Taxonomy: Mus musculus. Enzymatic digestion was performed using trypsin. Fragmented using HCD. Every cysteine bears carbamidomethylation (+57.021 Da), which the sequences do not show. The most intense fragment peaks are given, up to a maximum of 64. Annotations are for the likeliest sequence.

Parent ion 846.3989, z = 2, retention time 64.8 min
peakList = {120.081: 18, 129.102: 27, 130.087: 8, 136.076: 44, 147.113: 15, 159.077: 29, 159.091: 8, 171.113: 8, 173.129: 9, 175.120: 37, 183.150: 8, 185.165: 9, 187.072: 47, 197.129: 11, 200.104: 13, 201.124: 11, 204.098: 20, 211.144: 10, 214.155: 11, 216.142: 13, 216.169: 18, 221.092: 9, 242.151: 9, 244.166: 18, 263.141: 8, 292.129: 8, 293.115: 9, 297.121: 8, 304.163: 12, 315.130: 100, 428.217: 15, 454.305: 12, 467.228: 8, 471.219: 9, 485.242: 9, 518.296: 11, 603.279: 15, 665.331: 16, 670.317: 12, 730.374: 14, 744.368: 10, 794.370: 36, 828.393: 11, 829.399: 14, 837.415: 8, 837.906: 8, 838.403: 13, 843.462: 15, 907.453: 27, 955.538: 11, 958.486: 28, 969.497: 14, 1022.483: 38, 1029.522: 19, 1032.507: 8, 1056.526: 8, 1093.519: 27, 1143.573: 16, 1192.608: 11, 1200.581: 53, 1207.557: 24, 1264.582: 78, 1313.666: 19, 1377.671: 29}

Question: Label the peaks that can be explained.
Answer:
m/z 159.077: a2
m/z 171.113: internal LG
m/z 175.120: y1
m/z 187.072: b2
m/z 200.104: internal AQ
m/z 214.155: internal QL-CO
m/z 242.151: internal QL
m/z 297.121: b3-H2O
m/z 304.163: y2
m/z 315.130: b3
m/z 428.217: b4
m/z 467.228: b5-H2O
m/z 485.242: b5
m/z 518.296: y4
m/z 665.331: y5
m/z 670.317: b7
m/z 730.374: y6-CH4SO
m/z 744.368: y13-H2O^2
m/z 794.370: y6
m/z 843.462: y7-CH4SO
m/z 907.453: y7
m/z 958.486: y8-CH4SO
m/z 1022.483: y8
m/z 1029.522: y9-CH4SO
m/z 1093.519: y9
m/z 1143.573: y10-CH4SO
m/z 1200.581: y11-CH4SO
m/z 1207.557: y10
m/z 1264.582: y11
m/z 1313.666: y12-CH4SO
m/z 1377.671: y12

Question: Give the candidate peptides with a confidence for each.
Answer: DAQLGNADIEM[Oxidation]TLER, probability 99%

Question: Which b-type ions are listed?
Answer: b2, b3, b4, b5 and b7.

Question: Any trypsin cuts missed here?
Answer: Missed sites: 0.

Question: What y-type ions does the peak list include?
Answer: y1, y2, y4, y5, y6, y7, y8, y9, y10, y11 and y12.

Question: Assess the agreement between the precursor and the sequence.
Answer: Referenced to the computed m/z of 846.3989, the error is 0.0 ppm.